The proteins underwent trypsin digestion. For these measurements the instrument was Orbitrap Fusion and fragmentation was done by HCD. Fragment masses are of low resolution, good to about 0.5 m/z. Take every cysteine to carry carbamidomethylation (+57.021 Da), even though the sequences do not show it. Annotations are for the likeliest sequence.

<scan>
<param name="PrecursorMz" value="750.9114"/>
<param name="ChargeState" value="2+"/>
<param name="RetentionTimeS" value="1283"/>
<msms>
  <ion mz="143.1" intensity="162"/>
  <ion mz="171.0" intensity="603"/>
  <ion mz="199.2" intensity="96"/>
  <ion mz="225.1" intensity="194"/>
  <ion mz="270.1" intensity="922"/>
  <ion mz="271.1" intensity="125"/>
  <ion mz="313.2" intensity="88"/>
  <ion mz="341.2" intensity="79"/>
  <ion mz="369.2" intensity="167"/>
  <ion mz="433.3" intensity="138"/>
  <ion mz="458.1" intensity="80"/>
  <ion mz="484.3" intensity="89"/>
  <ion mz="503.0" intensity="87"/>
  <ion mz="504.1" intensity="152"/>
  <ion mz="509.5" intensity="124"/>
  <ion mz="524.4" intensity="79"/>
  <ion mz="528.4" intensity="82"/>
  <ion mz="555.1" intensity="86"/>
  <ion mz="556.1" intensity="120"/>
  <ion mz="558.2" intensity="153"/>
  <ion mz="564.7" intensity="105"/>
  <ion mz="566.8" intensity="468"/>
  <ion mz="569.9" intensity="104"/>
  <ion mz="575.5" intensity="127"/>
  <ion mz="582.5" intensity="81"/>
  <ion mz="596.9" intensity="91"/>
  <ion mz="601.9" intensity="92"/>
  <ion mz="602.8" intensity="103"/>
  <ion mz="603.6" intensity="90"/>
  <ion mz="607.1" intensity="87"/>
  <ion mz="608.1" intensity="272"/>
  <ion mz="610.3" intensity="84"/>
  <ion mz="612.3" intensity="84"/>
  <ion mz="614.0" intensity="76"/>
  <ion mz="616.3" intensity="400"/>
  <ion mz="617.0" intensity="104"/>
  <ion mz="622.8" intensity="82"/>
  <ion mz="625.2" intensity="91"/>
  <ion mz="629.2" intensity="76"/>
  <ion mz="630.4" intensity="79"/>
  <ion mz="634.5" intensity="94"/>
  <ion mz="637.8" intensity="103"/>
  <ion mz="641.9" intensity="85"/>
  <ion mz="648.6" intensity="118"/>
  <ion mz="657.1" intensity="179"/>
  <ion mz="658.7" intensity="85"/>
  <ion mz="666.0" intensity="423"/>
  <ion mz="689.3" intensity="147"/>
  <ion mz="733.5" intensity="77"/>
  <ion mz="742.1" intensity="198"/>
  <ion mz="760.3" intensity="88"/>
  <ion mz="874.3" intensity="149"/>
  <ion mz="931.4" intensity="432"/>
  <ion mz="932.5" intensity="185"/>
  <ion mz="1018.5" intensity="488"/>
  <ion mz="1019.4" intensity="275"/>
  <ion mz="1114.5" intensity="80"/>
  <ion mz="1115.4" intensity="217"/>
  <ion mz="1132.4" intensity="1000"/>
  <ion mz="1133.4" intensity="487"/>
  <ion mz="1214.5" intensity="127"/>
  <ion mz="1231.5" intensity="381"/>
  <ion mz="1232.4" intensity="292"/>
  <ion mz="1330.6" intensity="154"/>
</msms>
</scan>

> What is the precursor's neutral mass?
The m/z less the proton mass (1.00728), all multiplied by 2, is 1499.808 Da.

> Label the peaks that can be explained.
  143.1 a2
  171.0 b2
  270.1 b3
  341.2 a4
  369.2 b4
  433.3 y4
  504.1 y5
  558.2 y6-NH3
  566.8 y12^2
  610.3 b7-NH3
  616.3 y13^2
  666.0 y14^2
  689.3 y7
  760.3 y8
  874.3 y9
  931.4 y10
  932.5 y10 M+1
  1018.5 y11
  1019.4 y11 M+1
  1115.4 y12-NH3
  1132.4 y12
  1133.4 y12 M+1
  1214.5 y13-NH3
  1231.5 y13
  1232.4 y13 M+1
  1330.6 y14

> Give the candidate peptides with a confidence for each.
AVVVNSGNANAATGKK
ID confidence: 99%

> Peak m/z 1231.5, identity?
The peak at m/z 1231.5 is y13: the last 13 residues (VNSGNANAATGKK), charge 1+.

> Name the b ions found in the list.
b2, b3 and b4.

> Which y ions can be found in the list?
y4, y5, y7, y8, y9, y10, y11, y12, y13 and y14.

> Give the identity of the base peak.
m/z 1132.4, ion y12, the last 12 residues (NSGNANAATGKK), charge 1+.